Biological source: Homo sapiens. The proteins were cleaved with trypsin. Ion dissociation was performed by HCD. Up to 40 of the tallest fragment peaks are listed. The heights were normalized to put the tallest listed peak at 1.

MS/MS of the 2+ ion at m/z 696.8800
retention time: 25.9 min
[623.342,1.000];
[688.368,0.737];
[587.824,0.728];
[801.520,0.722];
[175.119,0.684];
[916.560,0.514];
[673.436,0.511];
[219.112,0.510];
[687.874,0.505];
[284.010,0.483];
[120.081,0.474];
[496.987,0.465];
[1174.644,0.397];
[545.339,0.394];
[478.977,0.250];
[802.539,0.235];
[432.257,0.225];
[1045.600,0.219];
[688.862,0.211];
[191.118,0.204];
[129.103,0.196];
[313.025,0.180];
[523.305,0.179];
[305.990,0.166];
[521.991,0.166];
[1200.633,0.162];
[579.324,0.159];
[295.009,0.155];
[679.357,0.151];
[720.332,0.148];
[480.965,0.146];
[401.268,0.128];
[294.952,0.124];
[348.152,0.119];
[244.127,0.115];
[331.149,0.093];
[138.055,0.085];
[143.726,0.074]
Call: FAEEDKKLKER, probability 0.99
Molecular formula: C61H101N17O20; Theoretical neutral mass: 1391.7409 Da; Matched intensity: 70%; Bonds covered: 9 of 10; From protein: Endoplasmic reticulum chaperone BiP (HSPA5, P11021); Taxon: Homo sapiens; Measured neutral mass: 1391.745 Da; Residues the ladder does not order: K9-E10
Peaks accounted for:
[623.342,1.000] y10²⁺;
[688.368,0.737] precursor-NH3²⁺;
[587.824,0.728] y9²⁺;
[801.520,0.722] y6;
[175.119,0.684] y1;
[916.560,0.514] y7;
[673.436,0.511] y5;
[219.112,0.510] b2;
[687.874,0.505] precursor-H2O²⁺;
[284.010,0.483] ?;
[120.081,0.474] F immonium;
[496.987,0.465] ?;
[1174.644,0.397] y9;
[545.339,0.394] y4;
[478.977,0.250] ?;
[802.539,0.235] ?;
[432.257,0.225] y3;
[1045.600,0.219] y8;
[688.862,0.211] ?;
[191.118,0.204] a2;
[129.103,0.196] ?;
[313.025,0.180] ?;
[523.305,0.179] y8²⁺;
[305.990,0.166] ?;
[521.991,0.166] ?;
[1200.633,0.162] b10-H2O;
[579.324,0.159] ?;
[295.009,0.155] ?;
[679.357,0.151] ?;
[720.332,0.148] ?;
[480.965,0.146] ?;
[401.268,0.128] y6²⁺;
[294.952,0.124] ?;
[348.152,0.119] b3;
[244.127,0.115] ?;
[331.149,0.093] ?;
[138.055,0.085] ?;
[143.726,0.074] ?